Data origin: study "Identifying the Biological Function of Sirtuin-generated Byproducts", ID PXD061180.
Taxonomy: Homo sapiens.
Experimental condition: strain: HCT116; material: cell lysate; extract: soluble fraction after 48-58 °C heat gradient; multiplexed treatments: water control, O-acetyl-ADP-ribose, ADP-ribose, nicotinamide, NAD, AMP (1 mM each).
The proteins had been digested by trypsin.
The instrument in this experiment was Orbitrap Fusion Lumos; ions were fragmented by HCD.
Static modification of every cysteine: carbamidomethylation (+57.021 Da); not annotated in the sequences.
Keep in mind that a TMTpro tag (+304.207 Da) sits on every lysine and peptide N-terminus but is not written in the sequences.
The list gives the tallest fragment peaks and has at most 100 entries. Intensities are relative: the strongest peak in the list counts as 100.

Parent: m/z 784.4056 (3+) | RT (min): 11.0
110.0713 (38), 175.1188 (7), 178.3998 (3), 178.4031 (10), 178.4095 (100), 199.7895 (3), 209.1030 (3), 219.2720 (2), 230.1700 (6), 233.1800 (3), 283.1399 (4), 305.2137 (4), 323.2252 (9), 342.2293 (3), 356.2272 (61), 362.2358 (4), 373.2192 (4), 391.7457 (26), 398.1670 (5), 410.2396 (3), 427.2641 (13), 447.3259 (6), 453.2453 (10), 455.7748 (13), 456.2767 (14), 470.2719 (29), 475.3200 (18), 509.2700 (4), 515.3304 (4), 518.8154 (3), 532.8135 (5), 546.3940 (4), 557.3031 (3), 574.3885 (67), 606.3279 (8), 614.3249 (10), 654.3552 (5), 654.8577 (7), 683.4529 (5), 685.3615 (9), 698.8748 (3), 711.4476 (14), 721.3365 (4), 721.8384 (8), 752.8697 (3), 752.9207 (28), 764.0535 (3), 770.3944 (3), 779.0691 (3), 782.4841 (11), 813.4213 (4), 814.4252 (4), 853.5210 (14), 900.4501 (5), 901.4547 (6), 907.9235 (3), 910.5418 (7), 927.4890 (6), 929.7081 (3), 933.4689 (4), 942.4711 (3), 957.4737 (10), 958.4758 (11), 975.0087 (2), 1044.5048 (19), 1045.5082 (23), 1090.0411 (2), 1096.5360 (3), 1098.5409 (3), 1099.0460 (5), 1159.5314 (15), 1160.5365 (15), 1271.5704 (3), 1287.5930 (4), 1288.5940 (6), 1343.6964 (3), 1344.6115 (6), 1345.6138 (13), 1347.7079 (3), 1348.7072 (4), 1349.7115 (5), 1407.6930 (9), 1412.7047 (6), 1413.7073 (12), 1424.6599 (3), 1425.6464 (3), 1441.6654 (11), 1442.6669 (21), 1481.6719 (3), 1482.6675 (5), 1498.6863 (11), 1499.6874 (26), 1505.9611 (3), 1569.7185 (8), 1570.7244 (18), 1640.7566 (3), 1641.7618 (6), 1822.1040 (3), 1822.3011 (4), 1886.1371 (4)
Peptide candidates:
* GLVHAAGPGQDSGSQAGSPPTR - 99%
Modified residues: only the fixed ones | Monoisotopic mass: 2350.1950 Da | Matched intensity: 60% | Cleavages seen: 20 of 21 | Protein match: Mitochondrial potassium channel (CCDC51, Q96ER9) | Residues the ladder does not order: P20-T21
Ions assigned:
ion	m/z
b3	574.3885
b4++	356.2272
Imm-H	110.0713
y4	470.2719
b5++	391.7457
y11 M+1	1045.5082
y11	1044.5048
b2	475.3200
y12 M+1	1160.5365
y12	1159.5314
b4	711.4476
b7++ M+1	456.2767
b6	853.5210
b7++	455.7748
b6++	427.2641
y16	1498.6863
y15	1441.6654
b5	782.4841
y10 M+1	958.4758
y10	957.4737
y6	614.3249
y4-NH3	453.2453
y7	685.3615
y17	1569.7185
b7	910.5418
b11++ M+1	654.8577
y1	175.1188
y14	1344.6115
a2	447.3259
y13 M+1	1288.5940
y9 M+1	901.4547
int(PGQD)	398.1670
b11++	654.3552
b9++	532.8135
y9	900.4501
y16-NH3 M+1	1482.6675
a4	683.4529
y15++	721.3365
a3	546.3940
y13	1287.5930
b1	362.2358
y3	373.2192
y8 M+1	814.4252
y8	813.4213
int(PGQ)	283.1399
whole tag	305.2137
y16-NH3	1481.6719
int(HA)	209.1030
y5	557.3031
y18	1640.7566